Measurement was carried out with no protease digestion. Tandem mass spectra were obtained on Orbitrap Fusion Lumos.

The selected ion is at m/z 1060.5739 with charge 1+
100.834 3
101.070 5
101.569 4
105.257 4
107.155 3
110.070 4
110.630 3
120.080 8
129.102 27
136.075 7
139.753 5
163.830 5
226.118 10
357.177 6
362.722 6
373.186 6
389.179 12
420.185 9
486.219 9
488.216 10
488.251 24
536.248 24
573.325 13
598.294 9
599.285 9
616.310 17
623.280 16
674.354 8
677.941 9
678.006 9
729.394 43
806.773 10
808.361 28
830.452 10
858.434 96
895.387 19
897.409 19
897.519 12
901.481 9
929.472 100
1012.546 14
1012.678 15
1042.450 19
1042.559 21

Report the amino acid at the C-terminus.
Leucine or isoleucine (L/I).

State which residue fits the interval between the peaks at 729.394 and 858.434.
The separation is 129.040, consistent with glutamate (E) at residue mass 129.043.

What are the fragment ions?
573.325 → y5
488.251 → b4
616.310 → b5
729.394 → b6
858.434 → b7
929.472 → b8
598.294 → b5-H2O
599.285 → b5-NH3
901.481 → a8
1042.559 → prec-H2O
357.177 → internal DQL
486.219 → internal DQLE
488.216 → internal LMDQ
101.070 → Q immonium

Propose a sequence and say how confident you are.
#1 KLMDQLEAL - 0.99

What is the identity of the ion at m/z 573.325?
It is y5 at m/z 573.325: the last 5 residues (QLEAL), charge 1+.